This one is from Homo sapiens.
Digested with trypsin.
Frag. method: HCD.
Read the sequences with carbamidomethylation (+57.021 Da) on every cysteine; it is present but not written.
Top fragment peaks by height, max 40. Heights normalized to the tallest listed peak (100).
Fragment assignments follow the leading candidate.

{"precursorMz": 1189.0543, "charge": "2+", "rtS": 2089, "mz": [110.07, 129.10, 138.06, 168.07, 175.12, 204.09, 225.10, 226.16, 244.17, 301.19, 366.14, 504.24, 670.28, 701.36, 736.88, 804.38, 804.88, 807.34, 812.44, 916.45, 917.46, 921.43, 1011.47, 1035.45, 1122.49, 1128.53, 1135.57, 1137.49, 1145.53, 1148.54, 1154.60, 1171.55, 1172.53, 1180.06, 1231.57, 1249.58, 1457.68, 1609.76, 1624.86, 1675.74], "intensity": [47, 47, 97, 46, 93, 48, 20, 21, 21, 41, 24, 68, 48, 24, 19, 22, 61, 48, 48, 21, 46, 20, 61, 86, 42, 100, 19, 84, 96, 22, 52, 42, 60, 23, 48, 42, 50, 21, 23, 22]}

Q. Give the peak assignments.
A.
mz,ion
110.07,immonium H
129.10,y1-H2O+
225.10,b2+
226.16,y2-H2O+
244.17,y2+
301.19,y3+
670.28,b7+
701.36,y8+
807.34,b8+
916.45,y11+
1035.45,b10+
1128.53,y13+
1145.53,y24++
1148.54,b11+
1180.06,precursor-H2O++
1231.57,b12-H2O+
1249.58,b12+
1457.68,y16+

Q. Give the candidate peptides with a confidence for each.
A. SHTSEGAHLDITPN[Deamidated]SGAAGNSAGPK - very high

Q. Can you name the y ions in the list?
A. y2, y3, y8, y11, y13, y16 and y24.

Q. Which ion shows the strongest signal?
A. The signal at m/z 1128.53 is annotated y13+: the last 13 residues (PNSGAAGNSAGPK), charge 1+.

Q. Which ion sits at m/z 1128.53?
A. The peak at m/z 1128.53 is y13+: the last 13 residues (PNSGAAGNSAGPK), charge 1+.

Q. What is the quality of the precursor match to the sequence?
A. Referenced to the computed m/z of 1189.0544, the error is -0.1 ppm.